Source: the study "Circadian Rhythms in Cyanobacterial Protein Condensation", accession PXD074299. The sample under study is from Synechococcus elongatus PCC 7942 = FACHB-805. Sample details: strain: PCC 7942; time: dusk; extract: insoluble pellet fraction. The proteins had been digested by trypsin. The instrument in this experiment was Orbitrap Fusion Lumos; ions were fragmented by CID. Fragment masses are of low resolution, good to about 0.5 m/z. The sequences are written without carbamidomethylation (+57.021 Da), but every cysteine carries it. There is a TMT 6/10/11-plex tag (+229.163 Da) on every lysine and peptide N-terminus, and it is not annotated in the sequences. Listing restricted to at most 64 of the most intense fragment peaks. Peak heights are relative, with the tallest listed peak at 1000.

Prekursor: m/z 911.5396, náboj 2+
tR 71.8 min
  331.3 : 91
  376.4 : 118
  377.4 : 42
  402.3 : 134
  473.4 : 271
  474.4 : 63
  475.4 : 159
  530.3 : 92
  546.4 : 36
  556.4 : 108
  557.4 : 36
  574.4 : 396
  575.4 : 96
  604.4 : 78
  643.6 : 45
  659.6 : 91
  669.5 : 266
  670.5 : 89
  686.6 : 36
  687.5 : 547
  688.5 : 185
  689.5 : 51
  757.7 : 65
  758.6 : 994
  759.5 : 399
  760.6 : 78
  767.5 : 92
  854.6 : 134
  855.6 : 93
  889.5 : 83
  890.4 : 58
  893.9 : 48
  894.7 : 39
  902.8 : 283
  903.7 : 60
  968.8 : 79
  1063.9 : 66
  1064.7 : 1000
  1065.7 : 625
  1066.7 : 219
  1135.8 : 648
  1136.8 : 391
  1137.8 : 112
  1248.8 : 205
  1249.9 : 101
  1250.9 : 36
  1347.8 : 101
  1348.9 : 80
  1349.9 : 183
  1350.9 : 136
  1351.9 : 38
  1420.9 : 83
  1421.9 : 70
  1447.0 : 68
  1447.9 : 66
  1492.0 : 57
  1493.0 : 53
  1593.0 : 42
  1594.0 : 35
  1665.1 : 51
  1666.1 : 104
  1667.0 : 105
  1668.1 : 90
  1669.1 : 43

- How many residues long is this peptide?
  Its length is 13 residues.

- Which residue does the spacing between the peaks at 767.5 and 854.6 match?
  A difference of 87.1 is observed; it matches serine (S), residue mass 87.0.

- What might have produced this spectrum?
  TAATIAPISYEVK (confident, 99%)

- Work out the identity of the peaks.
  1064.7 (y7); 758.6 (b6); 1135.8 (y8); 1065.7 (y7 M+1); 687.5 (b5); 759.5 (b6 M+1); 574.4 (b4); 1136.8 (y8 M+1); 902.8 (p-H2O++); 473.4 (b3); 669.5 (b5-H2O); 1248.8 (y9); 688.5 (b5 M+1); 1349.9 (y10); 475.4 (y2); 1350.9 (y10 M+1); 854.6 (y5); 402.3 (b2); 376.4 (y1); 556.4 (b4-H2O); 1347.8 (b11); 1249.9 (y9 M+1); 575.4 (b4 M+1); 767.5 (y4); 659.6 (a5); 331.3 (b1); 670.5 (b5-H2O M+1); 1420.9 (y11); 1348.9 (b11 M+1); 968.8 (b8); 604.4 (y3); 1421.9 (y11 M+1); 1447.0 (b12); 1447.9 (b12 M+1); 474.4 (b3 M+1); 1492.0 (y12); 1493.0 (y12 M+1); 377.4 (y1 M+1); 546.4 (a4)